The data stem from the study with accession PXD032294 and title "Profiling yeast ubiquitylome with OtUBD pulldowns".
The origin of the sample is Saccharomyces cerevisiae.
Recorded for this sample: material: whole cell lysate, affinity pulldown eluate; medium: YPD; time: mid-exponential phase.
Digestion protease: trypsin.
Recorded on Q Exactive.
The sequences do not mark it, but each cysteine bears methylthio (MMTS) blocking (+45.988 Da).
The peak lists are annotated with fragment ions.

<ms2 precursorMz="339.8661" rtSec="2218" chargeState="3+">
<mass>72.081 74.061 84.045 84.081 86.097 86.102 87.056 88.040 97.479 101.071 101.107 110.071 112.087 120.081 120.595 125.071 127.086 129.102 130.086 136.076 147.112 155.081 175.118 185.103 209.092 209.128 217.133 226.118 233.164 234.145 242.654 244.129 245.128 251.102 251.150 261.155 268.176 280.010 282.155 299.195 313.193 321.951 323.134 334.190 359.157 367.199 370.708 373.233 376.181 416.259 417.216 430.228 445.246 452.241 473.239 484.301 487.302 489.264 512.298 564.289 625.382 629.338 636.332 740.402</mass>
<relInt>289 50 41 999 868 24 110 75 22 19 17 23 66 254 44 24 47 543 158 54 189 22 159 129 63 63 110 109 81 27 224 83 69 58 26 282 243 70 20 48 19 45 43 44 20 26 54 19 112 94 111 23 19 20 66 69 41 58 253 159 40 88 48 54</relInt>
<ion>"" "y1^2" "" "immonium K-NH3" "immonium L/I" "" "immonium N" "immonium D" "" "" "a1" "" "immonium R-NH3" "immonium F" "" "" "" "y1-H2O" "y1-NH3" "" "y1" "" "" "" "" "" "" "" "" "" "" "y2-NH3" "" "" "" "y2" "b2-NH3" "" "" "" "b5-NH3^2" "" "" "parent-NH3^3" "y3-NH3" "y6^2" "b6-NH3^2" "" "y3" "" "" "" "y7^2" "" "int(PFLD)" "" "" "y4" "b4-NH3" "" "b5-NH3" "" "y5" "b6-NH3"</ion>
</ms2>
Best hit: KRPFLDNK
Certainty: 99%
Mods: none; Formula: C46H76N14O12; Precursor mass error: -0.2 ppm; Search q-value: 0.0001; Precursor neutral mass: 1016.576 Da